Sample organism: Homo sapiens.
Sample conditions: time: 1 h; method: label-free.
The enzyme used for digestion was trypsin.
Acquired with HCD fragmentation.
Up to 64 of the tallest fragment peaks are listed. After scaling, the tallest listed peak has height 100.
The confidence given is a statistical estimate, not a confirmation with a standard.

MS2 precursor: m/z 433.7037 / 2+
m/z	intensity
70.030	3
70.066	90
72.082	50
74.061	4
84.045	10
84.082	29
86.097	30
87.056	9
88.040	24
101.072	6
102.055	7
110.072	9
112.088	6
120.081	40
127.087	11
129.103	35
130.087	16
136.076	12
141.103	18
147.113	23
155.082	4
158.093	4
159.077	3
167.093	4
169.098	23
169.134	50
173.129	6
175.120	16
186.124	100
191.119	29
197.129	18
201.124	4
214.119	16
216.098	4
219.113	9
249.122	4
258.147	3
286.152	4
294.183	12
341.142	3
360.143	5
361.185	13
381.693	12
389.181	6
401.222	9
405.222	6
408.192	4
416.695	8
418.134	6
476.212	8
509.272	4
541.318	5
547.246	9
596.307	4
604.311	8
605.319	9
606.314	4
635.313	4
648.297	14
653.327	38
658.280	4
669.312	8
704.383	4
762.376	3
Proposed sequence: AFTADGER
Est. probability: 80%
Close rivals: something unlisted (confidence 20%)
Measured neutral mass: 865.393 Da
Ion assignments:
imm. T: 74.061
imm. E-H2O: 84.045
imm. D: 88.040
imm. E: 102.055
imm. R-NH3: 112.088
imm. F: 120.081
y1-NH3: 158.093
y1: 175.120
a2: 191.119
b2: 219.113
y2-H2O: 286.152
y3: 361.185
y7-H2O^2: 389.181
y4: 476.212
y5: 547.246
y6: 648.297